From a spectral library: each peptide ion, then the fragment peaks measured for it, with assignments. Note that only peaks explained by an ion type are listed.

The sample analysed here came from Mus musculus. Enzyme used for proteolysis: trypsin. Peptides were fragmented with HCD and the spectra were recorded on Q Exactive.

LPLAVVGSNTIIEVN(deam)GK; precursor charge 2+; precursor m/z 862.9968
129.102	19	y1-H2O+
147.113	18	y1+
183.150	34	a2+
204.135	20	y2+
211.144	57	b2+
282.181	57	PLA internal
319.160	23	y3+
324.230	26	b3+
381.249	56	PLAV internal
395.265	61	b4+
466.340	30	a5+
494.333	46	b5+
547.271	35	y5+
593.400	25	b6+
660.359	27	y6+
1132.584	76	y11+
1231.670	100	y12+
ID confidence: 98%